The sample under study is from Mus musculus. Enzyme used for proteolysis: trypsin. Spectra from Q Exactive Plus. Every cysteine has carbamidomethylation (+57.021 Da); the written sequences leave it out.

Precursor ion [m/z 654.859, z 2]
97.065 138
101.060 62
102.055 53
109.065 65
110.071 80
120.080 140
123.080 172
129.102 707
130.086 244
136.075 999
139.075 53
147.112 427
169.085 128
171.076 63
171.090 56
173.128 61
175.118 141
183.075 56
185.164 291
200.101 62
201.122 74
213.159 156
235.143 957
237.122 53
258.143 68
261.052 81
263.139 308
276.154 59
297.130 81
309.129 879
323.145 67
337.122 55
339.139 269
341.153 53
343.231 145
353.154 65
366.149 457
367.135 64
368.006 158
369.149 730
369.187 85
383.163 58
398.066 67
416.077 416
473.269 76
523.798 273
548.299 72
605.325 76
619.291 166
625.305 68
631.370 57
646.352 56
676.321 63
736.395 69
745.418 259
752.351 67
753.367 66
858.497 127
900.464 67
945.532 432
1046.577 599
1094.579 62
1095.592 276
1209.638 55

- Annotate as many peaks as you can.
  y1 +K (147.11); y2 +E (276.15); y5 +NKL (631.37); y6 +N (745.42); y7 +L (858.50); y8 +S (945.53); y8^2 (473.27); y9 +T (1046.58); y9^2 (523.80); y10 +Y (1209.64); y10^2 (605.33); b2 +VY (263.14); y1-18 (129.10); y1-17 (130.09); y2-18 (258.14); a2 (235.14); parent-17^2 (646.35); internal-SL-28 (173.13); internal-SL (201.12); Imm-E (102.06); Imm-Y (136.08)

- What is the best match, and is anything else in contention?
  {"VYTSLNNKLEK": 0.99}